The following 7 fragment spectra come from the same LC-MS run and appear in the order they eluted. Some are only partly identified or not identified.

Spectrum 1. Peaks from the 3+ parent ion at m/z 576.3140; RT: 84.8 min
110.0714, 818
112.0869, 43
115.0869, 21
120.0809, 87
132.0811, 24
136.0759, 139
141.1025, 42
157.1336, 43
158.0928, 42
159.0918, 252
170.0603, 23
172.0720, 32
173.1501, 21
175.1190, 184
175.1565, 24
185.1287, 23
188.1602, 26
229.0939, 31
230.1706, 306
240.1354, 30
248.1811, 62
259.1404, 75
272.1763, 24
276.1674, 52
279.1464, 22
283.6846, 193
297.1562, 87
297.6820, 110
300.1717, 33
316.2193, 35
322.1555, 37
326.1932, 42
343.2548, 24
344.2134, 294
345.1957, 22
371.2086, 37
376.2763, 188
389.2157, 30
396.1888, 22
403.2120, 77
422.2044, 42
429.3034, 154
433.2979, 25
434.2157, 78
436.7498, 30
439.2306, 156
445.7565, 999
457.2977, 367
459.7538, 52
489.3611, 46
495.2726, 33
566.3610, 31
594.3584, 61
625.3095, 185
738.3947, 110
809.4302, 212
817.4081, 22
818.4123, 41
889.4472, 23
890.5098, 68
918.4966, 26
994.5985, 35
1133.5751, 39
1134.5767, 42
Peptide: (+229.16)-NLHGD(-18.01)GIALWYTR (fairly confident)
Chemical formula: C77[13C]4H120N21[15N]O20
Mass error: +2.8 ppm
Matched intensity: 64%
Backbone bonds with an ion: 11 of 12
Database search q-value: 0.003
Organism: Homo sapiens
Observed mass: 1725.920 Da
Interpreted peaks:
110.0714, 818 (imm. H)
112.0869, 43 (imm. R-17)
115.0869, 21 (unknown)
120.0809, 87 (unknown)
132.0811, 24 (unknown)
136.0759, 139 (imm. Y)
141.1025, 42 (unknown)
157.1336, 43 (internal IA-28)
158.0928, 42 (y1-17)
159.0918, 252 (imm. W)
170.0603, 23 (unknown)
172.0720, 32 (unknown)
173.1501, 21 (unknown)
175.1190, 184 (y1)
175.1565, 24 (unknown)
185.1287, 23 (internal IA)
188.1602, 26 (unknown)
229.0939, 31 (unknown)
230.1706, 306 (cleaved tag)
240.1354, 30 (unknown)
248.1811, 62 (unknown)
259.1404, 75 (y2-17)
272.1763, 24 (internal LW-28)
276.1674, 52 (y2)
279.1464, 22 (unknown)
283.6846, 193 (unknown)
297.1562, 87 (unknown)
297.6820, 110 (b3(2+))
300.1717, 33 (internal LW)
316.2193, 35 (a1)
322.1555, 37 (unknown)
326.1932, 42 (b4(2+))
343.2548, 24 (unknown)
344.2134, 294 (b1)
345.1957, 22 (unknown)
371.2086, 37 (internal ALW)
376.2763, 188 (unknown)
389.2157, 30 (unknown)
396.1888, 22 (unknown)
403.2120, 77 (b6(2+))
422.2044, 42 (y3-17)
429.3034, 154 (a2)
433.2979, 25 (unknown)
434.2157, 78 (unknown)
436.7498, 30 (unknown)
439.2306, 156 (y3)
445.7565, 999 (unknown)
457.2977, 367 (b2)
459.7538, 52 (b7(2+))
489.3611, 46 (unknown)
495.2726, 33 (b8(2+))
566.3610, 31 (a3)
594.3584, 61 (b3)
625.3095, 185 (y4)
738.3947, 110 (y5)
809.4302, 212 (y6)
817.4081, 22 (unknown)
818.4123, 41 (unknown)
889.4472, 23 (unknown)
890.5098, 68 (a7)
918.4966, 26 (b7)
994.5985, 35 (unknown)
1133.5751, 39 (y10)
1134.5767, 42 (y10 iso1)

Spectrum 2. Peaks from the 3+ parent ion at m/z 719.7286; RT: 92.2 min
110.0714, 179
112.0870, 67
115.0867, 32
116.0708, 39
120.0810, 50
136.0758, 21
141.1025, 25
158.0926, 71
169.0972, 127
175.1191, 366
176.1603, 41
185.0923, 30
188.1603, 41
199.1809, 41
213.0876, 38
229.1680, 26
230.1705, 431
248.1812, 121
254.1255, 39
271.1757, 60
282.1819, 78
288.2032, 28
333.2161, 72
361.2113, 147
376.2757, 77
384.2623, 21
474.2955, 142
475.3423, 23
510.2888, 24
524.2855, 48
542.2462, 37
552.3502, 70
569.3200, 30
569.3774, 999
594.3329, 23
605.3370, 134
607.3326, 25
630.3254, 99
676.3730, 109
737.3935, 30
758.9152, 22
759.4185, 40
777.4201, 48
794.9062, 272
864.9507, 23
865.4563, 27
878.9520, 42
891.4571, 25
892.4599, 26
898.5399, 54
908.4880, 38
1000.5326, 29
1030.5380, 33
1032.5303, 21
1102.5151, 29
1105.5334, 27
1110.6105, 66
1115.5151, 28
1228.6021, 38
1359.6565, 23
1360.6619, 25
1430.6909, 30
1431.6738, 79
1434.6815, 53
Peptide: (+229.16)-MIMATNRPDTLDPALLR (confident)
Chemical formula: C90[13C]4H162N25[15N]O27S2
Mass error: -0.4 ppm
Matched intensity: 74%
Backbone bonds with an ion: 13 of 16
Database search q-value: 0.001
Organism: Homo sapiens
Observed mass: 2156.164 Da
Interpreted peaks:
110.0714, 179 (unknown)
112.0870, 67 (imm. R-17)
115.0867, 32 (unknown)
116.0708, 39 (unknown)
120.0810, 50 (unknown)
136.0758, 21 (unknown)
141.1025, 25 (internal PA-28)
158.0926, 71 (y1-17)
169.0972, 127 (internal PA)
175.1191, 366 (y1)
176.1603, 41 (unknown)
185.0923, 30 (internal PD-28)
188.1603, 41 (unknown)
199.1809, 41 (unknown)
213.0876, 38 (internal PD)
229.1680, 26 (unknown)
230.1705, 431 (cleaved tag)
248.1812, 121 (unknown)
254.1255, 39 (unknown)
271.1757, 60 (y2-17)
282.1819, 78 (internal PAL)
288.2032, 28 (y2)
333.2161, 72 (a1)
361.2113, 147 (b1)
376.2757, 77 (unknown)
384.2623, 21 (y3-17)
474.2955, 142 (b2)
475.3423, 23 (unknown)
510.2888, 24 (unknown)
524.2855, 48 (b7(2+))
542.2462, 37 (internal PDTLD)
552.3502, 70 (y5-17)
569.3200, 30 (unknown)
569.3774, 999 (y5)
594.3329, 23 (unknown)
605.3370, 134 (b3)
607.3326, 25 (unknown)
630.3254, 99 (b9(2+))
676.3730, 109 (b4)
737.3935, 30 (b11(2+))
758.9152, 22 (unknown)
759.4185, 40 (unknown)
777.4201, 48 (b5)
794.9062, 272 (b12(2+))
864.9507, 23 (unknown)
865.4563, 27 (unknown)
878.9520, 42 (b14(2+))
891.4571, 25 (b6)
892.4599, 26 (b6 iso1)
898.5399, 54 (y8)
908.4880, 38 (unknown)
1000.5326, 29 (unknown)
1030.5380, 33 (b7-17)
1032.5303, 21 (unknown)
1102.5151, 29 (unknown)
1105.5334, 27 (unknown)
1110.6105, 66 (y10)
1115.5151, 28 (unknown)
1228.6021, 38 (unknown)
1359.6565, 23 (unknown)
1360.6619, 25 (unknown)
1430.6909, 30 (unknown)
1431.6738, 79 (unknown)
1434.6815, 53 (unknown)

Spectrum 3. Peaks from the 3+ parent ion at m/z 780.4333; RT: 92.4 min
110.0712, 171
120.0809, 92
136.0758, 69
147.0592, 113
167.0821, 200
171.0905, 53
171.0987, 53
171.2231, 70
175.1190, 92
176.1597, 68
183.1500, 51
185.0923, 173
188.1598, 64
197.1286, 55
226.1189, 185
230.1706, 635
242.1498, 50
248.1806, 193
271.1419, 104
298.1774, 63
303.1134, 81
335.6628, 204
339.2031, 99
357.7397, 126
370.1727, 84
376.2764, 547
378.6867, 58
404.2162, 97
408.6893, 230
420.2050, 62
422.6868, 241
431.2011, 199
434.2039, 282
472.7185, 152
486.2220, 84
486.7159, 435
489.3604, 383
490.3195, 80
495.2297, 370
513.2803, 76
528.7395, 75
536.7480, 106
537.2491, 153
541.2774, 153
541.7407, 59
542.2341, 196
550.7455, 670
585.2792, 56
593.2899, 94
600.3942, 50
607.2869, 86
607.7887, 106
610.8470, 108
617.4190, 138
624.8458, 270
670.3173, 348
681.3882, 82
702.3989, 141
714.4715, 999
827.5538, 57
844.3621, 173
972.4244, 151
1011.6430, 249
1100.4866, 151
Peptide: [+229.1629]-C[+71.0371]HEC[+71.0371]QQLLPSIPQLK[+229.1629] as its M+2 isotope (fairly confident)
Organism: Homo sapiens
Observed mass: 2338.278 Da (M+2 peak)
Interpreted peaks:
110.0712, 171 (imm. H)
120.0809, 92 (unknown)
136.0758, 69 (unknown)
147.0592, 113 (unknown)
167.0821, 200 (internal PS-18)
171.0905, 53 (unknown)
171.0987, 53 (unknown)
171.2231, 70 (unknown)
175.1190, 92 (unknown)
176.1597, 68 (unknown)
183.1500, 51 (unknown)
185.0923, 173 (internal PS)
188.1598, 64 (unknown)
197.1286, 55 (unknown)
226.1189, 185 (internal PQ)
230.1706, 635 (cleaved tag)
242.1498, 50 (internal QL)
248.1806, 193 (unknown)
271.1419, 104 (b2(2+))
298.1774, 63 (internal LPS)
303.1134, 81 (internal C[+71.0371]Q)
335.6628, 204 (b3(2+))
339.2031, 99 (internal IPQ)
357.7397, 126 (y4(2+))
370.1727, 84 (unknown)
376.2764, 547 (y1)
378.6867, 58 (unknown)
404.2162, 97 (b1)
408.6893, 230 (unknown)
420.2050, 62 (unknown)
422.6868, 241 (b4(2+))
431.2011, 199 (unknown)
434.2039, 282 (unknown)
472.7185, 152 (unknown)
486.2220, 84 (unknown)
486.7159, 435 (b5(2+))
489.3604, 383 (y2)
490.3195, 80 (unknown)
495.2297, 370 (unknown)
513.2803, 76 (a2)
528.7395, 75 (unknown)
536.7480, 106 (unknown)
537.2491, 153 (unknown)
541.2774, 153 (b2)
541.7407, 59 (b6-18(2+))
542.2341, 196 (b6-17(2+))
550.7455, 670 (b6(2+))
585.2792, 56 (unknown)
593.2899, 94 (unknown)
600.3942, 50 (y3-17)
607.2869, 86 (b7(2+))
607.7887, 106 (b7(2+) iso1)
610.8470, 108 (unknown)
617.4190, 138 (y3)
624.8458, 270 (unknown)
670.3173, 348 (b3)
681.3882, 82 (unknown)
702.3989, 141 (unknown)
714.4715, 999 (y4)
827.5538, 57 (y5)
844.3621, 173 (b4)
972.4244, 151 (b5)
1011.6430, 249 (y7)
1100.4866, 151 (b6)

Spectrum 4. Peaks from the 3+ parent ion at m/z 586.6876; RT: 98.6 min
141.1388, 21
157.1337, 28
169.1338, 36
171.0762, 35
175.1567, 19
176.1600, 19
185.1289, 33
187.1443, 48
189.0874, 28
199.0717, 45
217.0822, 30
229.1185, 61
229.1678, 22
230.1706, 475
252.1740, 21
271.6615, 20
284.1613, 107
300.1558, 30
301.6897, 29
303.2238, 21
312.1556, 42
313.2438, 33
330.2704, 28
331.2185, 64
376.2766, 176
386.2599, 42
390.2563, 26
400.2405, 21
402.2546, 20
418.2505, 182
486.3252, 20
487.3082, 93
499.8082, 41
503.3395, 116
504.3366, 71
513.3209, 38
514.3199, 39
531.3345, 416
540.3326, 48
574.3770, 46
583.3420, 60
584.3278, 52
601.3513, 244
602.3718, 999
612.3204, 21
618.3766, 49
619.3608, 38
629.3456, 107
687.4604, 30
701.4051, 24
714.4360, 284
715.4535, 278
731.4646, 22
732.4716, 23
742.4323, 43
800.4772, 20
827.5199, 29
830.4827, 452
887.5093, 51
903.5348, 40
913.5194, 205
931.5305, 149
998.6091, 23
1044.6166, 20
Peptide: unknown
Observed mass: 1757.041 Da

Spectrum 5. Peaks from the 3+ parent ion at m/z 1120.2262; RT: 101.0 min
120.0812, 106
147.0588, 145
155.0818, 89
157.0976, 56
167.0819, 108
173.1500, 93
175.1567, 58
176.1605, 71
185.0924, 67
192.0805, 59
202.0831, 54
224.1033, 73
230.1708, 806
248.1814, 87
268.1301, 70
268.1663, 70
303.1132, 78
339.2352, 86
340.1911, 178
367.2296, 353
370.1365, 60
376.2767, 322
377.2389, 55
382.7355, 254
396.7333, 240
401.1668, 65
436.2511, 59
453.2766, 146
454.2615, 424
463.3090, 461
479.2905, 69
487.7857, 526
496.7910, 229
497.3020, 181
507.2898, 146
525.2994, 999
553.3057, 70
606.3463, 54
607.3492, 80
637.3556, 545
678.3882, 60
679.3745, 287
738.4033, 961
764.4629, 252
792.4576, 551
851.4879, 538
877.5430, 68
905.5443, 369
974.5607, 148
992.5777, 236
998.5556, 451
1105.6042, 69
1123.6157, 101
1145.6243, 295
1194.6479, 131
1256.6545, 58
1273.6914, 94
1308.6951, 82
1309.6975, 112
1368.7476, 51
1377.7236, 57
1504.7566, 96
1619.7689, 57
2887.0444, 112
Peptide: [+229.1629]-HSAPGLLSMANSGPSTN[+0.9840]GC[+71.0371]QFFITC[+71.0371]SK[+229.1629] as its M+2 isotope (fairly confident)
Organism: Homo sapiens
Observed mass: 3357.657 Da (M+2 peak)
Interpreted peaks:
120.0812, 106 (imm. F)
147.0588, 145 (unknown)
155.0818, 89 (internal PG)
157.0976, 56 (internal PS-28)
167.0819, 108 (internal PS-18)
173.1500, 93 (unknown)
175.1567, 58 (unknown)
176.1605, 71 (unknown)
185.0924, 67 (internal PS)
192.0805, 59 (unknown)
202.0831, 54 (internal NS)
224.1033, 73 (unknown)
230.1708, 806 (cleaved tag)
248.1814, 87 (unknown)
268.1301, 70 (unknown)
268.1663, 70 (internal PGL)
303.1132, 78 (internal C[+71.0371]Q)
339.2352, 86 (a1)
340.1911, 178 (b5(2+))
367.2296, 353 (b1)
370.1365, 60 (unknown)
376.2767, 322 (y1)
377.2389, 55 (unknown)
382.7355, 254 (unknown)
396.7333, 240 (b6(2+))
401.1668, 65 (internal PSTN[+0.9840])
436.2511, 59 (b2-18)
453.2766, 146 (b7(2+))
454.2615, 424 (b2)
463.3090, 461 (y2)
479.2905, 69 (unknown)
487.7857, 526 (b8-18(2+))
496.7910, 229 (b8(2+))
497.3020, 181 (a3)
507.2898, 146 (b3-18)
525.2994, 999 (b3)
553.3057, 70 (b9-18(2+))
606.3463, 54 (unknown)
607.3492, 80 (unknown)
637.3556, 545 (y3)
678.3882, 60 (unknown)
679.3745, 287 (b5)
738.4033, 961 (y4)
764.4629, 252 (a6)
792.4576, 551 (b6)
851.4879, 538 (y5)
877.5430, 68 (a7)
905.5443, 369 (b7)
974.5607, 148 (b8-18)
992.5777, 236 (b8)
998.5556, 451 (y6)
1105.6042, 69 (b9-18)
1123.6157, 101 (b9)
1145.6243, 295 (y7)
1194.6479, 131 (b10)
1256.6545, 58 (y8-17)
1273.6914, 94 (y8)
1308.6951, 82 (b11)
1309.6975, 112 (b11 iso1)
1368.7476, 51 (unknown)
1377.7236, 57 (b12-18)
1504.7566, 96 (y10)
1619.7689, 57 (y11)
2887.0444, 112 (unknown)

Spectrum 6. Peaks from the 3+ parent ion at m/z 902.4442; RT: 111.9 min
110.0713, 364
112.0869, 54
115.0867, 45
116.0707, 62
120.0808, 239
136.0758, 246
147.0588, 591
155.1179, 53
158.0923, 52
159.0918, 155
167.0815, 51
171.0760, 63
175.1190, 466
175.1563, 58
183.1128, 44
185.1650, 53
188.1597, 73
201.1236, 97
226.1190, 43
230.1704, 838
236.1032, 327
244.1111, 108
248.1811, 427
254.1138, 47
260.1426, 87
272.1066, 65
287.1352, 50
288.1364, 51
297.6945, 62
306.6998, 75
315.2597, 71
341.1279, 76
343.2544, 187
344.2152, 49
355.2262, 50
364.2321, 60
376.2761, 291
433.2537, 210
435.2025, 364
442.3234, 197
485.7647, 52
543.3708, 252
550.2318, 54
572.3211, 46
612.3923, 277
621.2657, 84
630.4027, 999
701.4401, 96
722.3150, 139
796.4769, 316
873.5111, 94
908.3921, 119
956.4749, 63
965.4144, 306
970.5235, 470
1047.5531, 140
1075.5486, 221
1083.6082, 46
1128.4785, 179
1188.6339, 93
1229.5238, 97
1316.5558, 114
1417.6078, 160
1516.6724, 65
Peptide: [+229.1629]-LVTSPC[+71.0371]C[+71.0371]IVTSTYGWTAN[+0.9840]MER as its M+1 isotope (fairly confident)
Organism: Homo sapiens
Observed mass: 2704.311 Da (M+1 peak)
Interpreted peaks:
110.0713, 364 (unknown)
112.0869, 54 (imm. R-17)
115.0867, 45 (unknown)
116.0707, 62 (unknown)
120.0808, 239 (unknown)
136.0758, 246 (imm. Y)
147.0588, 591 (unknown)
155.1179, 53 (unknown)
158.0923, 52 (y1-17)
159.0918, 155 (imm. W)
167.0815, 51 (unknown)
171.0760, 63 (unknown)
175.1190, 466 (y1)
175.1563, 58 (unknown)
183.1128, 44 (internal VT-18)
185.1650, 53 (unknown)
188.1597, 73 (unknown)
201.1236, 97 (internal VT)
226.1190, 43 (unknown)
230.1704, 838 (cleaved tag)
236.1032, 327 (unknown)
244.1111, 108 (internal PC[+71.0371]-28)
248.1811, 427 (unknown)
254.1138, 47 (unknown)
260.1426, 87 (internal C[+71.0371]I-28)
272.1066, 65 (internal PC[+71.0371])
287.1352, 50 (y2-17)
288.1364, 51 (internal C[+71.0371]I)
297.6945, 62 (unknown)
306.6998, 75 (unknown)
315.2597, 71 (a1)
341.1279, 76 (unknown)
343.2544, 187 (b1)
344.2152, 49 (unknown)
355.2262, 50 (unknown)
364.2321, 60 (unknown)
376.2761, 291 (unknown)
433.2537, 210 (unknown)
435.2025, 364 (y3)
442.3234, 197 (b2)
485.7647, 52 (unknown)
543.3708, 252 (b3)
550.2318, 54 (y4)
572.3211, 46 (unknown)
612.3923, 277 (b4-18)
621.2657, 84 (y5)
630.4027, 999 (b4)
701.4401, 96 (unknown)
722.3150, 139 (y6)
796.4769, 316 (unknown)
873.5111, 94 (unknown)
908.3921, 119 (y7)
956.4749, 63 (unknown)
965.4144, 306 (y8)
970.5235, 470 (unknown)
1047.5531, 140 (a7)
1075.5486, 221 (b7)
1083.6082, 46 (unknown)
1128.4785, 179 (y9)
1188.6339, 93 (b8)
1229.5238, 97 (y10)
1316.5558, 114 (y11)
1417.6078, 160 (y12)
1516.6724, 65 (y13)

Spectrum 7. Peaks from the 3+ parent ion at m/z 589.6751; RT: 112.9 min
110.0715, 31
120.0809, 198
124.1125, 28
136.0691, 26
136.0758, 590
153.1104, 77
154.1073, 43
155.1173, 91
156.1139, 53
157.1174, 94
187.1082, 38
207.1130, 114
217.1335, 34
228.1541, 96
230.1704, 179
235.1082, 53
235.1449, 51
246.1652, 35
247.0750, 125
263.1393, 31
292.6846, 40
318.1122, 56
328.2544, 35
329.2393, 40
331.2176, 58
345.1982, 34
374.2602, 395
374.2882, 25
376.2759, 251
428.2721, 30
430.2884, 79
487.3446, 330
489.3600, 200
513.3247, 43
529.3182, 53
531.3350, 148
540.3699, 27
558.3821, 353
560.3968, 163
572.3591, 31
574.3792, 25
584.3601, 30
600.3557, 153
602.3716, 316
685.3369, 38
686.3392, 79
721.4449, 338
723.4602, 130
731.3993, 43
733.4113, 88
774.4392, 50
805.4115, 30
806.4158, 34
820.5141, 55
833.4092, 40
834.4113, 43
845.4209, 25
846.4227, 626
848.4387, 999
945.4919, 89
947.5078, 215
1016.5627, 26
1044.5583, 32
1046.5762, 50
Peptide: no reliable match
Observed mass: 1766.003 Da

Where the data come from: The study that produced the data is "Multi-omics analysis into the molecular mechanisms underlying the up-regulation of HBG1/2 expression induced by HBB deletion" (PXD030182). Species sampled: Homo sapiens. Sample conditions: strain: HUDEP2; material: cells; mixed conditions: wild type and HBB knockout. Proteins were digested with trypsin. Peptides were fragmented with HCD and the spectra were recorded on LTQ Orbitrap.